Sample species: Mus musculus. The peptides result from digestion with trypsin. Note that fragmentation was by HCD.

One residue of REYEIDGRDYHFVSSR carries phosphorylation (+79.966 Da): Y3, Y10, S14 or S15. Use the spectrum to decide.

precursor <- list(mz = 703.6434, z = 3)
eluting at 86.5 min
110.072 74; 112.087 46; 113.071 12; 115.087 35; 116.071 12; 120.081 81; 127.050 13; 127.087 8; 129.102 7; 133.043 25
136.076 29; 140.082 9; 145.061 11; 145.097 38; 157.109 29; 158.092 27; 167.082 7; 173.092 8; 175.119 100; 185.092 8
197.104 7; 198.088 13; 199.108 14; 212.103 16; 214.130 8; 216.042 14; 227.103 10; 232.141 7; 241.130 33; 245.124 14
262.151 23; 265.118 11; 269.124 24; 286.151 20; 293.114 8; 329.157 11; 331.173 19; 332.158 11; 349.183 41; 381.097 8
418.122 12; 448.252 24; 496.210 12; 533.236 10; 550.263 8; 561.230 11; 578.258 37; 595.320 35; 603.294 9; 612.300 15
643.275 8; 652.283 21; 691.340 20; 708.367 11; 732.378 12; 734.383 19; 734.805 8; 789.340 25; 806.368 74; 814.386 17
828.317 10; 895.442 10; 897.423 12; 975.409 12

Modification at Y10 explains y3 at 349.183, y4 at 448.252 and y5 at 595.320; modification at S14 does not. The site that agrees with y3 at 349.183, y4 at 448.252 and y5 at 595.320 is Y10 and not S15. The observation of b4 at 578.258, y10^2 at 652.283 and b6 at 806.368 is consistent with Y10 and inconsistent with Y3. The location is Y10: REYEIDGRDY[+79.9663]HFVSSR.

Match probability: 99%
Fragment annotation:
110.072  H immonium
112.087  R-NH3 immonium
120.081  F immonium
136.076  Y immonium
157.109  y1-H2O
158.092  y1-NH3
175.119  y1
214.130  int GR
216.042  Y(ph) immonium
245.124  y2-NH3
262.151  y2
265.118  int EY-CO
269.124  b2-NH3
286.151  b2
293.114  int EY
329.157  int DGR
331.173  y3-H2O
332.158  y3-NH3
349.183  y3
381.097  int Y[+79.9663]H
448.252  y4
550.263  a4
561.230  b4-NH3
578.258  b4
595.320  y5
643.275  y10-H2O^2
652.283  y10^2
691.340  b5
732.378  y6
789.340  b6-NH3
806.368  b6
975.409  y7